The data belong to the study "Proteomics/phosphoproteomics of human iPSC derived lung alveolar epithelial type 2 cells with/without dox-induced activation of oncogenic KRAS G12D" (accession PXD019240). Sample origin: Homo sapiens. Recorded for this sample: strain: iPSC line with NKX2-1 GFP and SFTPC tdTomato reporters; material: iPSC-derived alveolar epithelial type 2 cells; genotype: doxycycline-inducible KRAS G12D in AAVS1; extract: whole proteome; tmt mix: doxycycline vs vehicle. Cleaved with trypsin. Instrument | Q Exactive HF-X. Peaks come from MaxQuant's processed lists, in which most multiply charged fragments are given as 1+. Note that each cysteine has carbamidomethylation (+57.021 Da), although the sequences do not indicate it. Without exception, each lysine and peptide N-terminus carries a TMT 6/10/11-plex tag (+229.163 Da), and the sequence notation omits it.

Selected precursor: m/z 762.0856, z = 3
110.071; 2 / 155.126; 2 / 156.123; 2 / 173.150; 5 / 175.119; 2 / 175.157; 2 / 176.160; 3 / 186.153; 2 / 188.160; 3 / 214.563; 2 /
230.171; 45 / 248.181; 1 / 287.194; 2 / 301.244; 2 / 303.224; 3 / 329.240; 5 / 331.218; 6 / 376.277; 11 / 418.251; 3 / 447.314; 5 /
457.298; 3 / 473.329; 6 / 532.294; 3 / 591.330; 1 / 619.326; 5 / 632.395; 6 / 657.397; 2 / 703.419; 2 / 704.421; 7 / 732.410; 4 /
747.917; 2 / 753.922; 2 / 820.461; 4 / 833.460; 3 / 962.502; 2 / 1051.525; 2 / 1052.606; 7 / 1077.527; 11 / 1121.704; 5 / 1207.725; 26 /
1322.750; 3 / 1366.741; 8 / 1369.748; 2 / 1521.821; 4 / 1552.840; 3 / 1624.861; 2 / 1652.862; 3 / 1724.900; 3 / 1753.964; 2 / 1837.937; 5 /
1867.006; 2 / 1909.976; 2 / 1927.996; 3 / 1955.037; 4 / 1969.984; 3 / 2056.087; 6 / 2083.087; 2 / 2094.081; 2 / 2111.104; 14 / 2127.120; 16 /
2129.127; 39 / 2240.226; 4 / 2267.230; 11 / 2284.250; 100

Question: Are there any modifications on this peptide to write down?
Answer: Modifications to report: none.

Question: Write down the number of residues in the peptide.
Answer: 15 residues.

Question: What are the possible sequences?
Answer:
1. TSNSLTEDSKMANAK - confident, 99%

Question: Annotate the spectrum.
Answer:
230.171,tag ion
303.224,a1
331.218,b1
376.277,y1
418.251,b2
447.314,y2
532.294,b3
591.330,a4
619.326,b4
632.395,y4
732.410,b5
833.460,b6
962.502,b7
1077.527,b8
1207.725,y7
1322.750,y8
1521.821,b10
1552.840,y10
1624.861,a11
1652.862,b11
1837.937,b13
1867.006,y13
2284.250,prec